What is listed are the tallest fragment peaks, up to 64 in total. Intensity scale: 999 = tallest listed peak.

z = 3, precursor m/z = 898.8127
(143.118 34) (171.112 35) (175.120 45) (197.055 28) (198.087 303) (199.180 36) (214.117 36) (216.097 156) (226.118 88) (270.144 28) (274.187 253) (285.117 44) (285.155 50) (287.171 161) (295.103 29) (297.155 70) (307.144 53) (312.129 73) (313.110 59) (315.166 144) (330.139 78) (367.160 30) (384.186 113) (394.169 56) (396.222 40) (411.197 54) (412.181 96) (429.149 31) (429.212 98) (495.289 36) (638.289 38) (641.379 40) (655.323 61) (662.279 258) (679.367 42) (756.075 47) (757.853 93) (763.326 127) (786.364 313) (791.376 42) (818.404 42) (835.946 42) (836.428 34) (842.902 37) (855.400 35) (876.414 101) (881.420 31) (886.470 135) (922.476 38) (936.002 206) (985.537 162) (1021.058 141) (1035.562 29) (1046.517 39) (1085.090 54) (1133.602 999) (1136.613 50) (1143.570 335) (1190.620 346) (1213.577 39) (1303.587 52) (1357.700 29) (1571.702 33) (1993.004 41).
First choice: GSAVNPQAVVTVVDRPSSGITVNGDVR
Conf.: 0.90
Could also be: none in contention
PTMs: none; Molecular formula: C113H192N36O40; Explained intensity: 60%; Cleavages seen: 12 of 26
Assignments:
175.12: y1
274.19: y2
1357.70: y13
679.37: y13 2+
835.95: y16 2+
886.47: y17 2+
936.00: y18 2+
985.54: y19 2+
1021.06: y20 2+
1085.09: y21 2+
1133.60: y22 2+
1190.62: y23 2+
216.10: b3
315.17: b4
429.21: b5
198.09: b3-H2O
297.16: b4-H2O
411.20: b5-H2O
412.18: b5-NH3
287.17: a4
143.12: int(AV-CO)
171.11: int(AV)
214.12: int(VN)
226.12: int(PQ)
285.16: int(AVN)
396.22: int(PQAV)
495.29: int(PQAVV)

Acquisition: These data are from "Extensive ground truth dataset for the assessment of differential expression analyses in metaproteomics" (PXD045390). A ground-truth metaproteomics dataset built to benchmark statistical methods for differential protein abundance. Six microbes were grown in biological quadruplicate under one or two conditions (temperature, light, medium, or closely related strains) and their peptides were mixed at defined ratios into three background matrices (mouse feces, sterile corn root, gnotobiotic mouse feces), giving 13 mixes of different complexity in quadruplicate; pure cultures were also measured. Proteins were proteolysed with trypsin. The spectra come from Orbitrap Exploris 480, and fragmentation was by HCD.